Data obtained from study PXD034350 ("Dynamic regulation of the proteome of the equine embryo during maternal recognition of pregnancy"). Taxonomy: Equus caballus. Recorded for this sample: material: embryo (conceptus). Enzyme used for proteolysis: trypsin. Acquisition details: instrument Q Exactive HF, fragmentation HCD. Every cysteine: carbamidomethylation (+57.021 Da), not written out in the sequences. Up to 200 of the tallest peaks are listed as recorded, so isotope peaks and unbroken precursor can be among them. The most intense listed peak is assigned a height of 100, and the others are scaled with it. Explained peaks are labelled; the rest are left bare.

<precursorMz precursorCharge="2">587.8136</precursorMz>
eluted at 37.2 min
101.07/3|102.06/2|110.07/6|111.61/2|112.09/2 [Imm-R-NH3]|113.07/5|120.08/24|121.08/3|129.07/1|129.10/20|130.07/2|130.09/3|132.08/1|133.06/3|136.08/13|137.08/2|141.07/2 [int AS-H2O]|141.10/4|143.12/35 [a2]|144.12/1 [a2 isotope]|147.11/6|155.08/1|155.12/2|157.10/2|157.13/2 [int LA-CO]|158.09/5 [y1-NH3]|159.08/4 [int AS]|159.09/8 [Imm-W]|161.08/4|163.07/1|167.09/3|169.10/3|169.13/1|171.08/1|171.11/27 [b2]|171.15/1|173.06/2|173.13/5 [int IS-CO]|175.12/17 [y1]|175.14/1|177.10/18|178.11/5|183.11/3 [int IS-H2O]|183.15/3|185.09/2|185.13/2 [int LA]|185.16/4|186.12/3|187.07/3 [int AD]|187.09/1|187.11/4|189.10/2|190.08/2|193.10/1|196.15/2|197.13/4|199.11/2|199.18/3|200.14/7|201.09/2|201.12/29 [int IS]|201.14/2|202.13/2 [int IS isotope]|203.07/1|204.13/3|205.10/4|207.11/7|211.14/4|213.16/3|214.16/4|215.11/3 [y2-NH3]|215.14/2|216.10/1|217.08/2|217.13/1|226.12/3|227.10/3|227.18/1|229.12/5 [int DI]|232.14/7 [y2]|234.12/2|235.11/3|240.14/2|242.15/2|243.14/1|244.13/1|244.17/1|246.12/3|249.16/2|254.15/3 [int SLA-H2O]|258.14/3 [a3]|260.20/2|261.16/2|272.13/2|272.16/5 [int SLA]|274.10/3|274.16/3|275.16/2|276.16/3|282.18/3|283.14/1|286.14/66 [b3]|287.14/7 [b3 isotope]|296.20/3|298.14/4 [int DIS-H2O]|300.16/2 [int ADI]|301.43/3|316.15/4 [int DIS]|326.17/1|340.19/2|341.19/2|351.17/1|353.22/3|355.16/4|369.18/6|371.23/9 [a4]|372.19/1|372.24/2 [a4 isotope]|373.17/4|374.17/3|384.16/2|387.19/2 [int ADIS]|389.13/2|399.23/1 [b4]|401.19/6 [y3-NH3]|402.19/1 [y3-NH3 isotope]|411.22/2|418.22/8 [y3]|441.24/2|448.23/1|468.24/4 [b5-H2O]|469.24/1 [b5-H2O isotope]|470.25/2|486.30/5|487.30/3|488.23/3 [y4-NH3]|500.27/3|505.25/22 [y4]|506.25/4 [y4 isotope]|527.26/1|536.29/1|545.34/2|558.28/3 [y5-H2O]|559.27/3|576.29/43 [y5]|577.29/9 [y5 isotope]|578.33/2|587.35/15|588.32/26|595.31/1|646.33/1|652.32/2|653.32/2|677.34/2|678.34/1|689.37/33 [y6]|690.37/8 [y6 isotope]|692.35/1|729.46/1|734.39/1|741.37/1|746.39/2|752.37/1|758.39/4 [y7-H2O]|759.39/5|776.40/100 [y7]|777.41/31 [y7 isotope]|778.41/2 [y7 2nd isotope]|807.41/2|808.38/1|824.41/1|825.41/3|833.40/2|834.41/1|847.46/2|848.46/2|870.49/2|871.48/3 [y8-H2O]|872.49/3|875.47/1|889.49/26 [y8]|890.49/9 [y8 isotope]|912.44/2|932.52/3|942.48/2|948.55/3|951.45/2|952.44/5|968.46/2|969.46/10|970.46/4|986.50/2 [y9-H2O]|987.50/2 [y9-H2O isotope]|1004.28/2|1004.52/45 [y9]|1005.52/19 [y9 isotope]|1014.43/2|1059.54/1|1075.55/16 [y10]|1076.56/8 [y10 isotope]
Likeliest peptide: VADISLASWGR
Estimated probability: 0.99
Not ruled out: none found
Mods: none
Elemental formula: C52H83N15O16
Theoretical neutral mass: 1173.6142 Da
Precursor mass error: -1.3 ppm
Matched intensity: 60%
Cleavages seen: 10 of 10
From protein: Adenosylhomocysteinase (F6VIG9)
Position in protein: 9-19
Neutral mass: 1173.613 Da